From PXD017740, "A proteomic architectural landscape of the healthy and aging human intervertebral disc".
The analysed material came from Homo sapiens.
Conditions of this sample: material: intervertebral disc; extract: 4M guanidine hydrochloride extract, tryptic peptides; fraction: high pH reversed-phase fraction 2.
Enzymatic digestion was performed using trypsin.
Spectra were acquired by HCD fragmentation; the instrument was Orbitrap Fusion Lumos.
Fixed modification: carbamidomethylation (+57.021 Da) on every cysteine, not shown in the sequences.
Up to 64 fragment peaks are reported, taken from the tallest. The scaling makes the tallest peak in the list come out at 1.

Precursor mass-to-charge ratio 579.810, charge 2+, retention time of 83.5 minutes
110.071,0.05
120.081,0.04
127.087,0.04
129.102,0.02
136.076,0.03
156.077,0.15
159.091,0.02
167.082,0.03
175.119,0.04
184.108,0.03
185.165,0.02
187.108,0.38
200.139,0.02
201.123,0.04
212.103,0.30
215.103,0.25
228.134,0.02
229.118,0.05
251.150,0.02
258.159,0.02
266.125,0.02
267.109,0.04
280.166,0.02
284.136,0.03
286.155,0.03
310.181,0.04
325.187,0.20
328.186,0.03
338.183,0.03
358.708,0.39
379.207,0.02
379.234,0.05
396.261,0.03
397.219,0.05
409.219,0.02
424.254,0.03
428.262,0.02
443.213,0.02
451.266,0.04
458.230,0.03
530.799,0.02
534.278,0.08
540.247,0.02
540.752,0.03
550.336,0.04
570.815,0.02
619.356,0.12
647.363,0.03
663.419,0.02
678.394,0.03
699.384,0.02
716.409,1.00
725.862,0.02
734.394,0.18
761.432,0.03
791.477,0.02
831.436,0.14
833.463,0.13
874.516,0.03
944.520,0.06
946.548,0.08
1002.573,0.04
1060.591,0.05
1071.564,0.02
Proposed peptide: N[+0.9840]VIDPPIYAR
Assignment confidence: 98%
Theoretical neutral mass: 1157.6081 Da
Backbone bonds with an ion: 6 of 9
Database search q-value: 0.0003
From protein: EGF-like repeat and discoidin I-like domain-containing protein 3 (EDIL3, O43854)
Position in protein: 445-454
Species: Homo sapiens
Precursor neutral mass: 1157.605 Da
Order not fixed by the main ion series: N1-V2, P6-I7, Y8-A9
Fragment matches: 175.12 is y1, 409.22 is y3, 619.36 is y5, 310.18 is y5^2+, 716.41 is y6, 358.71 is y6^2+, 831.44 is y7, 944.52 is y8, 215.10 is b2, 328.19 is b3, 443.21 is b4, 699.38 is y6-NH3, 187.11 is a2, 201.12 is int. ID-CO, 229.12 is int. ID, 136.08 is imm. Y